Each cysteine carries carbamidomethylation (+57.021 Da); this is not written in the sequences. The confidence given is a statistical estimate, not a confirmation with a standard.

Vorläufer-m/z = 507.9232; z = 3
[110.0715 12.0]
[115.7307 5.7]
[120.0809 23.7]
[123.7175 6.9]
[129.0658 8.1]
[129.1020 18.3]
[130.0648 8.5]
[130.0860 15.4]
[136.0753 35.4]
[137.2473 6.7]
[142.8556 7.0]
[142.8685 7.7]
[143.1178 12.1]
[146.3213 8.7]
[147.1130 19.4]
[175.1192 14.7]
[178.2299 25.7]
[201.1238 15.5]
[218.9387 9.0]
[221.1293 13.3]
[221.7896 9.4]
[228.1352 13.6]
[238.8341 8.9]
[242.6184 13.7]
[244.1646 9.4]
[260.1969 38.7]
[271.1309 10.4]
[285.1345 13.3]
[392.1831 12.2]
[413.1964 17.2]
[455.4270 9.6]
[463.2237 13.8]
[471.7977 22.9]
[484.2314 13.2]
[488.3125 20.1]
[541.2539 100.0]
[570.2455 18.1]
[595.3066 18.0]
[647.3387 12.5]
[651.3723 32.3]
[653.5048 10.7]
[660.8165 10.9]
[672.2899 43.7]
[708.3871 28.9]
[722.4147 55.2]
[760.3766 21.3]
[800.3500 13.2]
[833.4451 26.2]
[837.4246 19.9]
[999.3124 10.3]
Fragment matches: imm H (110.0715), imm F (120.0809), internal AG (129.0658), y1-H2O (129.1020), y1-NH3 (130.0860), imm Y (136.0753), y1 (147.1130), b4²⁺ (242.6184), y2 (260.1969), b5²⁺ (271.1309), b2 (285.1345), internal YID (392.1831), b3 (413.1964), b4 (484.2314), y4 (488.3125), b5 (541.2539), y5 (651.3723), b6 (672.2899), y6 (722.4147), b7 (800.3500), y7-NH3 (833.4451)
Potential peptides:
1) HFQAGMQAYIDIK, confident, 99%
Molecular formula: C69H104N18O19S | Calculated mass: 1520.7446 Da | Precursor error: +2.1 ppm | Matched intensity: 59%

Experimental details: The digest was prepared with trypsin. For these measurements the instrument was Orbitrap Fusion Lumos and fragmentation was done by HCD.